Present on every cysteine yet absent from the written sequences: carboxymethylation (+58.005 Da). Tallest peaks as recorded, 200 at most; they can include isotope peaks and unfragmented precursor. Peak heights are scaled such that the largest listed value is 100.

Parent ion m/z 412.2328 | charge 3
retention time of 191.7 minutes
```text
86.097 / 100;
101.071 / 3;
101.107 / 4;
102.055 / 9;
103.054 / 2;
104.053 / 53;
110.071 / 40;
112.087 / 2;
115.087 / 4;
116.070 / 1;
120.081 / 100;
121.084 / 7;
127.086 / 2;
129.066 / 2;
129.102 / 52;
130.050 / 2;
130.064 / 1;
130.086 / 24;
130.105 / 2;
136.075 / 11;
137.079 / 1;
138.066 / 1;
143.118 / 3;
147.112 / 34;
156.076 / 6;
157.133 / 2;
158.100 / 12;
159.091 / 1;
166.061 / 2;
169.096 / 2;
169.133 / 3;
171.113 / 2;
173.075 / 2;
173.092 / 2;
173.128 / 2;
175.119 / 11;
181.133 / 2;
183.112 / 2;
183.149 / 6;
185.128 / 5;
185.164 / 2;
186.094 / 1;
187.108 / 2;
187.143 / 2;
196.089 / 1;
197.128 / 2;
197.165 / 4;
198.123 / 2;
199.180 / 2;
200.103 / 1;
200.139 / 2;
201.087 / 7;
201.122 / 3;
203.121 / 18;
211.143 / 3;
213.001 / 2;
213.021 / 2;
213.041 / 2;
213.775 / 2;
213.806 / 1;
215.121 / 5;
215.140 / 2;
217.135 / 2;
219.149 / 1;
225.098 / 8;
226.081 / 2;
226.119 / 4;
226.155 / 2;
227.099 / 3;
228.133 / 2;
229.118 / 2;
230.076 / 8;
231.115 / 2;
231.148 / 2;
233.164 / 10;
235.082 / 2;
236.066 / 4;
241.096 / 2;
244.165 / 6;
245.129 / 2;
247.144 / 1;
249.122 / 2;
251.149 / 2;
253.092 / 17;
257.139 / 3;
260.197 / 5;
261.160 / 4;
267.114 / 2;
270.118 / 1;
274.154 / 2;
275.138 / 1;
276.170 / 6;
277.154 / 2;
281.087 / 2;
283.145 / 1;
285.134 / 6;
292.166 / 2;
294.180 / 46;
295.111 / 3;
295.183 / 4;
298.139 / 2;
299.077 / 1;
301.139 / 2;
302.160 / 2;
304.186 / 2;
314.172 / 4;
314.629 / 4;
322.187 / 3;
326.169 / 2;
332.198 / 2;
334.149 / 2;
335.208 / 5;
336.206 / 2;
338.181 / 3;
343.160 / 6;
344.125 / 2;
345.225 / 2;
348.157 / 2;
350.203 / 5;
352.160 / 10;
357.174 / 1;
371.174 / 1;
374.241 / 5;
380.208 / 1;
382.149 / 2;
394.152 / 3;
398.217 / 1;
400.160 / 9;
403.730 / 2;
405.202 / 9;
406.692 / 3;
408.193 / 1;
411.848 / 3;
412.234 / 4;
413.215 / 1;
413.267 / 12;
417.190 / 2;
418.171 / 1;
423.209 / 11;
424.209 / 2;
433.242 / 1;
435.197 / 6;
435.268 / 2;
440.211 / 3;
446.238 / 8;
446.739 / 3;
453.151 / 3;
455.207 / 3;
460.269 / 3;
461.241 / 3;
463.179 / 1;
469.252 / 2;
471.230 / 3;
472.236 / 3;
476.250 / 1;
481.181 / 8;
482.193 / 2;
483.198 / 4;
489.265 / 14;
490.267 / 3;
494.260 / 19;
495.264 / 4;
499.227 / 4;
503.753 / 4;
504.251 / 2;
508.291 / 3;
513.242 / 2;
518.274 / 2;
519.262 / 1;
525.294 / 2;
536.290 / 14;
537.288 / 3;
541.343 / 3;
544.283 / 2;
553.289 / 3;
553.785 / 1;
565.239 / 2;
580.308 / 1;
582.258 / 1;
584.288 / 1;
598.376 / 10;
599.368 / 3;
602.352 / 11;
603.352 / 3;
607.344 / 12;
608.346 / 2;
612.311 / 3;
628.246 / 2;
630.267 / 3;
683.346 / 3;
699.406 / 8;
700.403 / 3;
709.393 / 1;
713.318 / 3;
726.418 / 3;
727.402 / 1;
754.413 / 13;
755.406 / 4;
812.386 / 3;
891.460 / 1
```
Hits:
  KYMLPLDNLK | 99%
Calculated mass: 1233.6791 Da
Share of listed intensity explained: 34%
Backbone bonds with an ion: 8 of 9
Annotation: y1 147.112; y2 260.197; y3 374.241; y4 489.265; y5 602.352; y6 699.406; y6 2+ 350.203; b2 292.166; b3 423.209; b4 536.290; y1-H2O 129.102; y1-NH3 130.086; b2-H2O 274.154; b2-NH3 275.138; b3-H2O 405.202; b4-H2O 518.274; b4-NH3 519.262; a1 101.107; parent 3+ 412.234; int PLD 326.169; int LDN 343.160; int YML 408.193; int PLDN 440.211; Imm-L/I 86.097; Imm-M 104.053; Imm-Y 136.075; Imm-Y iso1 137.079; b3 iso1 424.209; y4 iso1 490.267; y5 iso1 603.352; y6 iso1 700.403

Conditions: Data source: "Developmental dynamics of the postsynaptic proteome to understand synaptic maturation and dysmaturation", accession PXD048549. The study covers Callithrix jacchus and Mus musculus. Conditions of this sample: health: normal; time: adult; extract: postsynaptic density fraction. enzyme=trypsin. The instrument was Q Exactive HF-X, and the fragmentation method was HCD.